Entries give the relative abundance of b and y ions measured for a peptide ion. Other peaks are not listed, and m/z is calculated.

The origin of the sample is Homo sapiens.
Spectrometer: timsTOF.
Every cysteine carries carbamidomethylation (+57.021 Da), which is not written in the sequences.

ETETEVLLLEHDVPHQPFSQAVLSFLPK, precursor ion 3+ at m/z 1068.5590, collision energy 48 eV
(244.166, 874) y2
(545.319, 704) y10++
(590.230, 500) b5
(802.383, 783) b7
(848.464, 534) y15++
(897.999, 420) y16++
(915.467, 204) b8
(935.963, 568) b16++
(955.512, 227) y17++
(1088.563, 715) y19++
(1089.630, 999) y10
(1307.723, 601) y23++

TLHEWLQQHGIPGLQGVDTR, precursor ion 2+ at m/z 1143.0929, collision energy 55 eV
(276.167, 687) y2
(352.198, 806) b3
(391.194, 669) y3
(481.241, 697) b4
(547.283, 550) y5
(667.320, 293) b5
(780.404, 843) b6
(942.500, 504) y9
(1036.521, 999) b8
(1112.606, 532) y11
(1173.580, 806) b9
(1249.665, 220) y12
(1377.723, 110) y13

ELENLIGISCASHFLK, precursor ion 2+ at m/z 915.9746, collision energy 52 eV
(260.197, 416) y2
(372.177, 510) b3
(407.265, 678) y3
(486.219, 335) b4
(544.324, 605) y4
(599.304, 430) b5
(631.356, 379) y5
(702.393, 168) y6
(769.409, 525) b7
(862.424, 387) y7
(949.456, 999) y8
(1062.540, 365) y9
(1119.562, 561) y10
(1232.646, 649) y11

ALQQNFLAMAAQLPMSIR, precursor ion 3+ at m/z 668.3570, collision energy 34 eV
(302.168, 343) y5++
(313.187, 172) b3
(441.246, 301) b4
(506.276, 109) y4
(603.328, 999) y5
(702.357, 214) b6
(716.412, 361) y6
(844.471, 564) y7
(886.478, 63) b8
(915.508, 151) y8
(986.545, 319) y9
(1088.556, 172) b10
(1287.651, 291) b12

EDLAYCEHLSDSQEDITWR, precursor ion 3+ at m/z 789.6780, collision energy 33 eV
(245.077, 347) b2
(358.161, 508) b3
(429.198, 999) b4
(462.246, 796) y3
(474.233, 694) y7++
(575.262, 406) y9++
(575.330, 533) y4
(592.261, 195) b5
(690.357, 838) y5
(710.788, 618) b12++
(743.850, 601) y12++
(774.817, 567) b13++
(808.371, 931) y13++
(819.400, 796) y6
(839.339, 635) b14++
(888.386, 500) y14++
(896.852, 872) b15++
(947.458, 152) y7
(969.918, 855) y15++
(1005.437, 686) y16++
(1034.490, 102) y8
(1061.979, 923) y17++
(1119.492, 576) y18++
(1149.517, 643) y9
(1218.510, 449) b10
(1236.549, 728) y10
(1333.536, 567) b11

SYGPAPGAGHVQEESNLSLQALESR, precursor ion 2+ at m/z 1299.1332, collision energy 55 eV
(575.315, 999) y5
(701.325, 659) b8
(703.373, 468) y6
(895.406, 223) b10
(903.489, 117) y8
(994.474, 584) b11
(1122.533, 500) b12
(1251.575, 914) b13

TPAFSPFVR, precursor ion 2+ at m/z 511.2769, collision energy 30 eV
(274.187, 818) y2
(518.309, 71) y4
(605.341, 543) y5
(752.409, 661) y6
(823.446, 999) y7
(920.499, 315) y8

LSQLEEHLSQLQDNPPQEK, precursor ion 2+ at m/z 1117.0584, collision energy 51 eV
(329.182, 999) b3
(442.266, 725) b4
(501.267, 419) y4
(571.309, 919) b5
(598.320, 967) y5
(712.362, 870) y6
(827.389, 693) y7
(837.410, 580) b7
(1196.591, 354) y10

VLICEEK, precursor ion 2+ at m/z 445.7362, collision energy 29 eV
(326.244, 685) b3
(405.198, 627) y3
(565.229, 825) y4
(678.313, 999) y5
(791.397, 616) y6